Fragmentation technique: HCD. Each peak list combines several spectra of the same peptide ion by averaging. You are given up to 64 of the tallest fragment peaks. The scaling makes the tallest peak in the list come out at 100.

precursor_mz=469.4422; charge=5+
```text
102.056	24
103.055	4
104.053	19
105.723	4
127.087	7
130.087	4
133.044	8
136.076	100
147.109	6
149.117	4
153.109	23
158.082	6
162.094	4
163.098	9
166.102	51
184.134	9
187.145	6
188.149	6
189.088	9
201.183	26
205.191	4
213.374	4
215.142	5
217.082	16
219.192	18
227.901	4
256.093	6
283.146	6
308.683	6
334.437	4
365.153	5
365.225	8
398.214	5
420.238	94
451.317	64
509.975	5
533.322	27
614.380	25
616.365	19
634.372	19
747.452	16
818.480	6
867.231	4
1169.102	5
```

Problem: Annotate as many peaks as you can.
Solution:
- 102.056: Imm-E
- 104.053: Imm-M
- 133.044: Imm-C(cam)
- 136.076: Imm-Y
- 187.145: internal-IT-CO
- 189.088: internal-SE-CO
- 215.142: internal-IT
- 217.082: internal-SE
- 420.238: b1
- 451.317: y1
- 533.322: b2
- 614.380: y2
- 616.365: b3-H2O
- 634.372: b3
- 747.452: b4

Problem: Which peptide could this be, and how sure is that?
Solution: [iTRAQ8plex]-DITLAMDC[Carbamidomethyl]AASEFYK[iTRAQ8plex] [99%]

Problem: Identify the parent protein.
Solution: Enolase (eno, P0A6P9), residues 240 to 254.

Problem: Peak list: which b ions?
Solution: b1, b2, b3 and b4.

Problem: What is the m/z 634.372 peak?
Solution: m/z 634.372: b3, the first 3 residues (DIT), charge 1+.

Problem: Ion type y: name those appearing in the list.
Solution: y1 and y2.